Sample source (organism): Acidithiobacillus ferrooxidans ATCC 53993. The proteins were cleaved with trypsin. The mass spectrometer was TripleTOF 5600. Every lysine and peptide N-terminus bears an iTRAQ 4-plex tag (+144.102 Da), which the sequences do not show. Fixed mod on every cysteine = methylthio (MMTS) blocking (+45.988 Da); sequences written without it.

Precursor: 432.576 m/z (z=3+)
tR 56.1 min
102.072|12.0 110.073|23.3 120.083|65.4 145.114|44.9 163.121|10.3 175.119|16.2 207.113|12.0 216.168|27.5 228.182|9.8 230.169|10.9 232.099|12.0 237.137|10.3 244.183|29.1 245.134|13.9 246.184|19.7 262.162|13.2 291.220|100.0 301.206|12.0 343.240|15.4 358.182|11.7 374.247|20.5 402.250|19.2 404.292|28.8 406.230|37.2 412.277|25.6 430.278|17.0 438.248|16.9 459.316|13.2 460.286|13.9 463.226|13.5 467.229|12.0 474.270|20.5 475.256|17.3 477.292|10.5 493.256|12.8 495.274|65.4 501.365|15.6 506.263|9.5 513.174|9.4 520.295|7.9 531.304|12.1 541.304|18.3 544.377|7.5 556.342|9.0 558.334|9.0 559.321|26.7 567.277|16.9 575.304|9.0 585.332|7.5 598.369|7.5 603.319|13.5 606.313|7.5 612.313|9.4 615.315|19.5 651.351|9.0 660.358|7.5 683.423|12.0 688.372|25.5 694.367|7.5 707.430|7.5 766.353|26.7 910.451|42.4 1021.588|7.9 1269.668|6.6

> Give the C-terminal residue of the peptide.
Lysine [K].

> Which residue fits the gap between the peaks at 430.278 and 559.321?
Gap: 129.043 | Match: glutamate (E) | Residue mass: 129.043

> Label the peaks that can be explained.
y1 +K: 291.220
y2 +M(ox): 438.248
y3 +G: 495.274
b1 +V: 244.183
b2 +V: 343.240
b3 +S: 430.278
b4 +E: 559.321
b5 +E: 688.372
b4-H2O: 541.304

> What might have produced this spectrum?
VVSEEIGM(ox)K (almost certain)

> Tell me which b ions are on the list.
b1, b2, b3, b4 and b5.

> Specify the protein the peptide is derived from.
Chaperonin GroEL (groEL, B5EN19), residues 300 to 308.

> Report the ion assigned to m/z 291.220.
That's y1 at m/z 291.220, in other words the last residue (K), charge 1+.

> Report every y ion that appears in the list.
y1, y2 and y3.